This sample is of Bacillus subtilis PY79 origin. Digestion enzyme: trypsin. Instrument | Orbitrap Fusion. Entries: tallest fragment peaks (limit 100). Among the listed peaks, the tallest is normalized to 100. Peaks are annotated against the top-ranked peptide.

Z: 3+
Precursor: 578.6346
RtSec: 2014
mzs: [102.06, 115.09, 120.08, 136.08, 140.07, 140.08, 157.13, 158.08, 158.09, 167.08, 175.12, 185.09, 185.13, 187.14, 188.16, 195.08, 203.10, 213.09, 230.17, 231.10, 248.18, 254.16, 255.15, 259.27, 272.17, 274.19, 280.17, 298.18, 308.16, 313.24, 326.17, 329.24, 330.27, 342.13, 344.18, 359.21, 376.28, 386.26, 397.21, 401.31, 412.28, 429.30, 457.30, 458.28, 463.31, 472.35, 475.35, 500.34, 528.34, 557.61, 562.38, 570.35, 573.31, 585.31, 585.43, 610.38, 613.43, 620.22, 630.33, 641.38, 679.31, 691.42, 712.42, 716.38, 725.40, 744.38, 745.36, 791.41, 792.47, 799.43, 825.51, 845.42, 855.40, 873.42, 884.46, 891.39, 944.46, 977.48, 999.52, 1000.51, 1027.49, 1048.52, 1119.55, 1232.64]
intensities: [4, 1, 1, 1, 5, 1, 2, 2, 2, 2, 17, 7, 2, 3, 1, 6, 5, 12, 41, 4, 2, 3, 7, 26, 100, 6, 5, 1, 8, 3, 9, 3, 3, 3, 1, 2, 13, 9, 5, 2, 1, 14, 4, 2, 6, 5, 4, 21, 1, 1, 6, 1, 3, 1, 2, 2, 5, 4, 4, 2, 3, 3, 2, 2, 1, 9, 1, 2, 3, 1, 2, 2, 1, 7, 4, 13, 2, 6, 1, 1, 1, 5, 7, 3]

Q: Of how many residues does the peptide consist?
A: 13 amino acid residues.

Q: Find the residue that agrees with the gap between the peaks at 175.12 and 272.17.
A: The interval measures 97.05 and matches proline (P), residue mass 97.05.

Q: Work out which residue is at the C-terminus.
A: Arginine [R].

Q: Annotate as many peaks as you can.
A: 102.06 a1+, 136.08 Imm-Y, 158.09 y1-NH3+, 175.12 y1+, 203.10 a2+, 213.09 b2-H2O+, 230.17 intact tag, 231.10 b2+, 254.16 y2-H2O+, 255.15 y2-NH3+, 272.17 y2+, 326.17 b3-H2O+, 342.13 int. PDE, 344.18 b3+, 397.21 b4-H2O+, 500.34 int. AAK[+229.1629], 570.35 int. K[+229.1629]PD, 613.43 int. LAAK[+229.1629], 620.22 int. PDEYD, 641.38 int. AK[+229.1629]PD, 679.31 y5+, 825.51 b6-H2O+, 891.39 y7+

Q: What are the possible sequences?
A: ETLAAK[+229.1629]PDEYDPR (near certain)